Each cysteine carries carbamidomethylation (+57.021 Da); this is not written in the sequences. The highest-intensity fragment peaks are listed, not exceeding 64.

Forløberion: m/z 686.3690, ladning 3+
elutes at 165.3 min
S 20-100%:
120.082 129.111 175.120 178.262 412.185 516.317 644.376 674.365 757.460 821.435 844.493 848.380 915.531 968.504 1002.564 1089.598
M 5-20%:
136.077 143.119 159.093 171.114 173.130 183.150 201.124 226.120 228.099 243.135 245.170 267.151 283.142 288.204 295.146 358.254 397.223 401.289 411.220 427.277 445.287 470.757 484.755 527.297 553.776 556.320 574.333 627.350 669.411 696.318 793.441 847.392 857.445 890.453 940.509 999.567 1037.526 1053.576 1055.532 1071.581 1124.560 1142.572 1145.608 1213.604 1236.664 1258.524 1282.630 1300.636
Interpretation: LRQEFFFSSASLQDILR
Probability: 99%
PTMs: none | Elemental formula: C94H145N25O27 | Matched intensity: 69% | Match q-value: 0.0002 | Observed mass: 2056.085 Da | Residues the ladder does not order: L1-E4
Identified fragments: 120.082 [imm(F)] | 173.130 [int. SL-CO] | 175.120 [y1] | 201.124 [int. SL] | 267.151 [int. FF-CO] | 288.204 [y2] | 295.146 [int. FF] | 401.289 [y3] | 411.220 [b6^2] | 484.755 [b7^2] | 516.317 [y4] | 527.297 [b4] | 627.350 [y5-NH3] | 644.376 [y5] | 674.365 [b5] | 757.460 [y6] | 793.441 [a6] | 821.435 [b6] | 844.493 [y7] | 915.531 [y8] | 940.509 [a7] | 968.504 [b7] | 1002.564 [y9] | 1037.526 [b8-H2O] | 1055.532 [b8] | 1071.581 [y10-H2O] | 1089.598 [y10] | 1124.560 [b9-H2O] | 1142.572 [b9] | 1213.604 [b10] | 1236.664 [y11] | 1282.630 [b11-H2O] | 1300.636 [b11]

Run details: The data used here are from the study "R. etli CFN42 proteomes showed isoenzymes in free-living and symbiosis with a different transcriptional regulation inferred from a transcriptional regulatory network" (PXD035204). Taxon: Rhizobium etli CFN 42. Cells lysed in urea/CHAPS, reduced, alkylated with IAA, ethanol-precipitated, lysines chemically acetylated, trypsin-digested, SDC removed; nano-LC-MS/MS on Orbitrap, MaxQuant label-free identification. Experimental condition: strain: CFN42; material: bacteroids from root nodules; setting: symbiosis with Phaseolus vulgaris; time: 18 days post-inoculation. Digestion enzyme: trypsin. How were the spectra acquired? On LTQ, using HCD.